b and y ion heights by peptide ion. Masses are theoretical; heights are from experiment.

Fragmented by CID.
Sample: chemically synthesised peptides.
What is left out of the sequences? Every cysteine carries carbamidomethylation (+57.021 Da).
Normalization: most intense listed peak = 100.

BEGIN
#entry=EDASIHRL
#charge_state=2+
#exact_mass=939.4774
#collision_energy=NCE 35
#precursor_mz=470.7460
| m/z | intensità | assegnazione |
| :--- | :--- | :--- |
| 245.077 | 9 | b2 |
| 269.677 | 10 | y4^2 |
| 288.203 | 33 | y2 |
| 313.193 | 12 | y5^2 |
| 316.114 | 6 | b3 |
| 348.711 | 100 | y6^2 |
| 403.146 | 8 | b4 |
| 405.199 | 54 | b7^2 |
| 406.225 | 35 | y7^2 |
| 425.262 | 90 | y3 |
| 516.230 | 4 | b5 |
| 538.346 | 32 | y4 |
| 625.378 | 30 | y5 |
| 653.289 | 14 | b6 |
| 696.415 | 19 | y6 |
| 809.390 | 3 | b7 |
END

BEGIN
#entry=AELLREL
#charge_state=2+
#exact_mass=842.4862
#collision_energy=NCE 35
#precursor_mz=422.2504
| m/z | intensità | assegnazione |
| :--- | :--- | :--- |
| 132.102 | 2 | y1 |
| 201.087 | 51 | b2 |
| 261.145 | 2 | y2 |
| 314.171 | 26 | b3 |
| 322.211 | 13 | y5^2 |
| 356.703 | 7 | b6^2 |
| 386.732 | 3 | y6^2 |
| 417.246 | 21 | y3 |
| 530.330 | 41 | y4 |
| 583.356 | 5 | b5 |
| 643.414 | 100 | y5 |
| 712.399 | 9 | b6 |
END

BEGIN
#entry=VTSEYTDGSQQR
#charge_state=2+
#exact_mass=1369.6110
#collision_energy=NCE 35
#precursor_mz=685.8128
| m/z | intensità | assegnazione |
| :--- | :--- | :--- |
| 201.123 | 3 | b2 |
| 303.178 | 13 | y2 |
| 417.198 | 11 | b4 |
| 431.236 | 20 | y3 |
| 477.717 | 10 | y8^2 |
| 518.268 | 20 | y4 |
| 542.239 | 2 | y9^2 |
| 575.290 | 63 | y5 |
| 580.261 | 18 | b5 |
| 585.755 | 56 | y10^2 |
| 636.279 | 10 | y11^2 |
| 690.317 | 38 | y6 |
| 791.364 | 100 | y7 |
| 796.336 | 23 | b7 |
| 853.357 | 6 | b8 |
| 940.389 | 6 | b9 |
| 954.428 | 62 | y8 |
| 1068.448 | 7 | b10 |
| 1083.470 | 12 | y9 |
| 1170.502 | 35 | y10 |
| 1196.507 | 7 | b11 |
| 1271.550 | 1 | y11 |
END

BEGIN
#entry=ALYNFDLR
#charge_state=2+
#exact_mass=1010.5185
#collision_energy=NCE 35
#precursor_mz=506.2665
| m/z | intensità | assegnazione |
| :--- | :--- | :--- |
| 175.119 | 4 | y1 |
| 185.128 | 16 | b2 |
| 288.203 | 19 | y2 |
| 348.192 | 9 | b3 |
| 403.230 | 16 | y3 |
| 414.206 | 52 | y6^2 |
| 462.235 | 8 | b4 |
| 470.748 | 6 | y7^2 |
| 550.298 | 17 | y4 |
| 609.303 | 6 | b5 |
| 664.341 | 30 | y5 |
| 724.330 | 13 | b6 |
| 827.405 | 100 | y6 |
| 837.414 | 3 | b7 |
END

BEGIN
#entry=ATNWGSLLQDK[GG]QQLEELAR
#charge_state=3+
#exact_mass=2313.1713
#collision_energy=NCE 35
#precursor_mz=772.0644
| m/z | intensità | assegnazione |
| :--- | :--- | :--- |
| 246.156 | 3 | y2 |
| 287.135 | 5 | b3 |
| 359.240 | 6 | y3 |
| 365.708 | 1 | y6^2 |
| 429.738 | 1 | y7^2 |
| 473.214 | 12 | b4 |
| 488.283 | 16 | y4 |
| 493.767 | 4 | y8^2 |
| 530.236 | 5 | b5 |
| 614.836 | 22 | y9^2 |
| 617.325 | 42 | y5 |
| 664.833 | 7 | b11^2 |
| 672.349 | 34 | y10^2 |
| 728.863 | 27 | b12^2 |
| 730.409 | 38 | y6 |
| 736.379 | 24 | y11^2 |
| 792.892 | 61 | b13^2 |
| 843.436 | 8 | b8 |
| 849.463 | 53 | y13^2 |
| 858.468 | 22 | y7 |
| 892.979 | 18 | y14^2 |
| 913.955 | 10 | b15^2 |
| 921.489 | 100 | y15^2 |
| 971.495 | 6 | b9 |
| 978.477 | 4 | b16^2 |
| 986.527 | 14 | y8 |
| 1014.529 | 30 | y16^2 |
| 1035.019 | 1 | b17^2 |
| 1070.537 | 5 | b18^2 |
| 1071.551 | 63 | y17^2 |
| 1086.521 | 4 | b10 |
| 1228.664 | 3 | y9 |
| 1328.659 | 3 | b11 |
| 1343.691 | 2 | y10 |
| 1456.718 | 1 | b12 |
END

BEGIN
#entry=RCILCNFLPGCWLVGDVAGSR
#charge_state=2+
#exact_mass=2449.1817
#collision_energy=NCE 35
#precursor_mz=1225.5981
| m/z | intensità | assegnazione |
| :--- | :--- | :--- |
| 390.210 | 2 | y4 |
| 489.278 | 71 | y5 |
| 543.307 | 2 | b4 |
| 604.305 | 3 | y6 |
| 661.326 | 5 | y7 |
| 696.323 | 1 | b11^2 |
| 703.338 | 3 | b5 |
| 743.877 | 2 | y14^2 |
| 760.395 | 4 | y8 |
| 789.362 | 3 | b12^2 |
| 817.381 | 6 | b6 |
| 873.479 | 4 | y9 |
| 874.433 | 2 | y16^2 |
| 964.449 | 14 | b7 |
| 981.463 | 2 | b16^2 |
| 1059.558 | 7 | y10 |
| 1077.533 | 46 | b8 |
| 1095.026 | 3 | b19^2 |
| 1147.548 | 1 | y20^2 |
| 1174.586 | 3 | b9 |
| 1231.607 | 2 | b10 |
| 1276.610 | 4 | y12 |
| 1373.663 | 45 | y13 |
| 1391.638 | 5 | b11 |
| 1486.747 | 10 | y14 |
| 1577.717 | 5 | b12 |
| 1633.816 | 8 | y15 |
| 1690.802 | 7 | b13 |
| 1747.858 | 6 | y16 |
| 1789.870 | 11 | b14 |
| 1846.891 | 5 | b15 |
| 1907.889 | 3 | y17 |
| 1961.918 | 100 | b16 |
END

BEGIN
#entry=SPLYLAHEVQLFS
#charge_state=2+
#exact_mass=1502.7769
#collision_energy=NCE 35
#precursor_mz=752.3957
| m/z | intensità | assegnazione |
| :--- | :--- | :--- |
| 253.118 | 4 | y2 |
| 366.202 | 2 | y3 |
| 494.261 | 5 | y4 |
| 569.798 | 20 | b10^2 |
| 574.324 | 1 | b5 |
| 626.340 | 97 | b11^2 |
| 645.361 | 2 | b6 |
| 699.874 | 100 | b12^2 |
| 708.880 | 2 | y12^2 |
| 722.372 | 2 | y6 |
| 782.420 | 1 | b7 |
| 930.468 | 1 | y8 |
| 1010.531 | 12 | b9 |
| 1138.589 | 15 | b10 |
| 1251.673 | 24 | b11 |
END

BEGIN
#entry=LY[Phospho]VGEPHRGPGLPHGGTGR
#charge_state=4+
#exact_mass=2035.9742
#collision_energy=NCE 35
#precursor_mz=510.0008
| m/z | intensità | assegnazione |
| :--- | :--- | :--- |
| 341.175 | 5 | y7^2 |
| 357.121 | 22 | b2 |
| 390.210 | 1 | y4 |
| 447.231 | 9 | y5 |
| 452.887 | 1 | b12^3 |
| 456.189 | 5 | b3 |
| 465.917 | 39 | y14^3 |
| 503.265 | 4 | y11^2 |
| 527.938 | 25 | y16^3 |
| 530.924 | 5 | b14^3 |
| 549.931 | 1 | b15^3 |
| 560.961 | 100 | y17^3 |
| 584.290 | 3 | y6 |
| 622.285 | 3 | b11^2 |
| 642.253 | 22 | b5 |
| 678.827 | 7 | b12^2 |
| 681.343 | 2 | y7 |
| 698.371 | 4 | y14^2 |
| 727.353 | 1 | b13^2 |
END

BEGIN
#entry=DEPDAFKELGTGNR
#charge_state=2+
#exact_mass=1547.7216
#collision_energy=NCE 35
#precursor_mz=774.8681
| m/z | intensità | assegnazione |
| :--- | :--- | :--- |
| 245.077 | 1 | b2 |
| 346.183 | 2 | y3 |
| 373.693 | 3 | y7^2 |
| 437.741 | 2 | y8^2 |
| 447.231 | 3 | y4 |
| 504.252 | 14 | y5 |
| 511.275 | 1 | y9^2 |
| 528.194 | 4 | b5 |
| 546.793 | 16 | y10^2 |
| 604.307 | 4 | y11^2 |
| 617.337 | 17 | y6 |
| 630.791 | 1 | b12^2 |
| 652.833 | 100 | y12^2 |
| 675.262 | 4 | b6 |
| 687.812 | 2 | b13^2 |
| 717.355 | 37 | y13^2 |
| 746.379 | 24 | y7 |
| 874.474 | 17 | y8 |
| 932.400 | 5 | b8 |
| 1021.543 | 13 | y9 |
| 1045.484 | 4 | b9 |
| 1092.580 | 6 | y10 |
| 1207.607 | 2 | y11 |
| 1304.659 | 3 | y12 |
END

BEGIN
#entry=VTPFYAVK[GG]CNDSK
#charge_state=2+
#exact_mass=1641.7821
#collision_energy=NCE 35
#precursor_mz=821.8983
| m/z | intensità | assegnazione |
| :--- | :--- | :--- |
| 463.215 | 1 | y4 |
| 590.795 | 2 | b9^2 |
| 599.780 | 2 | y9^2 |
| 608.308 | 2 | b5 |
| 623.245 | 9 | y5 |
| 673.314 | 1 | y10^2 |
| 679.345 | 3 | b6 |
| 721.840 | 100 | y11^2 |
| 772.364 | 5 | y12^2 |
| 778.413 | 5 | b7 |
| 865.383 | 12 | y6 |
| 964.452 | 7 | y7 |
| 1020.551 | 4 | b8 |
| 1035.489 | 9 | y8 |
| 1180.582 | 1 | b9 |
| 1198.552 | 5 | y9 |
| 1409.652 | 2 | b11 |
| 1442.673 | 2 | y11 |
END

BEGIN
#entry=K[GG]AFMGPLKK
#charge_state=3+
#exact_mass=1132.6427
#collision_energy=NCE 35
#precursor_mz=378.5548
| m/z | intensità | assegnazione |
| :--- | :--- | :--- |
| 147.113 | 18 | y1 |
| 194.650 | 3 | y3^2 |
| 231.129 | 6 | b3^2 |
| 271.687 | 95 | y5^2 |
| 275.208 | 6 | y2 |
| 296.649 | 5 | b4^2 |
| 314.182 | 31 | b2 |
| 325.160 | 11 | b5^2 |
| 337.207 | 59 | y6^2 |
| 388.292 | 16 | y3 |
| 410.741 | 70 | y7^2 |
| 430.228 | 1 | b7^2 |
| 446.260 | 26 | y8^2 |
| 461.251 | 69 | b3 |
| 485.345 | 60 | y4 |
| 494.276 | 5 | b8^2 |
| 542.366 | 100 | y5 |
| 592.291 | 25 | b4 |
| 649.313 | 13 | b5 |
| 673.407 | 24 | y6 |
| 820.475 | 4 | y7 |
| 859.449 | 10 | b7 |
| 891.512 | 9 | y8 |
END

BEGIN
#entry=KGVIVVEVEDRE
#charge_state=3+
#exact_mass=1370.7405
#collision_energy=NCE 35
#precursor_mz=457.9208
| m/z | intensità | assegnazione |
| :--- | :--- | :--- |
| 148.060 | 16 | y1 |
| 199.642 | 2 | b4^2 |
| 249.176 | 3 | b5^2 |
| 274.619 | 7 | y4^2 |
| 285.192 | 2 | b3 |
| 298.710 | 16 | b6^2 |
| 304.162 | 7 | y2 |
| 324.153 | 46 | y5^2 |
| 363.231 | 23 | b7^2 |
| 388.675 | 19 | y6^2 |
| 398.276 | 13 | b4 |
| 412.766 | 54 | b8^2 |
| 419.188 | 32 | y3 |
| 438.209 | 21 | y7^2 |
| 477.287 | 24 | b9^2 |
| 487.743 | 2 | y8^2 |
| 497.345 | 29 | b5 |
| 534.800 | 4 | b10^2 |
| 544.285 | 2 | y9^2 |
| 548.231 | 79 | y4 |
| 593.819 | 6 | y10^2 |
| 596.413 | 26 | b6 |
| 612.851 | 100 | b11^2 |
| 622.330 | 10 | y11^2 |
| 647.299 | 73 | y5 |
| 725.456 | 52 | b7 |
| 776.342 | 10 | y6 |
| 824.524 | 7 | b8 |
END